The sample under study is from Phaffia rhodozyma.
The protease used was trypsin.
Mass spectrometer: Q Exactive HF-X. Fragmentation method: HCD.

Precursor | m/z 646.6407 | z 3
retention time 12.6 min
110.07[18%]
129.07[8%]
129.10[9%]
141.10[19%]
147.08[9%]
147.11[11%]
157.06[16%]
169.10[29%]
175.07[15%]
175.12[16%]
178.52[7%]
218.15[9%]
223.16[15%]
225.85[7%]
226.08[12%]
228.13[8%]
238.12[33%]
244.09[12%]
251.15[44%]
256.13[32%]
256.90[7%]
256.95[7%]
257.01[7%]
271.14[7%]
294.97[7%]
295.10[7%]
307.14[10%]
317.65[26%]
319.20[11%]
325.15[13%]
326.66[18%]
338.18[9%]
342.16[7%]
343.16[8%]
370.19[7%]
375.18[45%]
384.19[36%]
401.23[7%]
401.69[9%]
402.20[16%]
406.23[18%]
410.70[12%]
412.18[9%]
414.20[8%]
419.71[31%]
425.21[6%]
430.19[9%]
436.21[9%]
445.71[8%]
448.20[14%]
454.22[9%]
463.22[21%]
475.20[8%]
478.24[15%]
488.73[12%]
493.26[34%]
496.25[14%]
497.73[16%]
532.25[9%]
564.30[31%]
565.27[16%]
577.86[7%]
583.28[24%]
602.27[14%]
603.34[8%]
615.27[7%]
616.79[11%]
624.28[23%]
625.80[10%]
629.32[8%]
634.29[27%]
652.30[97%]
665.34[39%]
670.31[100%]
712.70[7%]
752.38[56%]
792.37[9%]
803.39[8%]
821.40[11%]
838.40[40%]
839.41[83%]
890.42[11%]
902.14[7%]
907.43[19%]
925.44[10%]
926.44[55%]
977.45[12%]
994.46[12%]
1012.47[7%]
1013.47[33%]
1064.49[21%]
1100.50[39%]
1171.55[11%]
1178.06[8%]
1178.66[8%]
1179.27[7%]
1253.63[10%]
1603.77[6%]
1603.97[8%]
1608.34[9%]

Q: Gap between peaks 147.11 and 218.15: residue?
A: The spacing comes out at 71.04. That corresponds to alanine (A), residue mass 71.04.

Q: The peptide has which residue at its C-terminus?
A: Lysine, symbol K.

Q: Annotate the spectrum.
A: 147.11 y1 +K, 218.15 y2 +A, 319.20 y3 +T, 406.23 y4 +S, 493.26 y5 +S, 564.30 y6 +A, 665.34 y7 +T, 752.38 y8 +S, 839.41 y9 +S, 926.44 y10 +S, 1013.47 y11 +S, 1100.50 y12 +S, 1171.55 y13 +A, 251.15 b2 +HL, 338.18 b3 +S, 425.21 b4 +S, 496.25 b5 +A, 583.28 b6 +S, 670.31 b7 +S, 384.19 b8^2 +P, 838.40 b9 +A, 419.71 b9^2, 925.44 b10 +S, 463.22 b10^2, 1012.47 b11 +S, 129.10 y1-18, 821.40 y9-18, 625.80 y14-18^2, 478.24 b5-18, 565.27 b6-18, 652.30 b7-18, 326.66 b7-18^2, 375.18 b8-18^2, 410.70 b9-18^2, 907.43 b10-18, 454.22 b10-18^2, 994.46 b11-18, 497.73 b11-18^2, 223.16 a2, 141.10 PA-28 internal, 147.08 SS-28 internal, 157.06 SS-18 internal, 169.10 PA internal, 175.07 SS internal, 238.12 SPA-18 internal, 256.13 SPA internal, 343.16 ASSP internal, 430.19 PASSS internal, 110.07 immonium H

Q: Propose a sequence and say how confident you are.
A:
  HLSSASSPASSSSSTASSTAK (0.99)

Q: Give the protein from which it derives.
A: Uncharacterized conserved protein (A0A0F7SNM7), residues 132 to 152.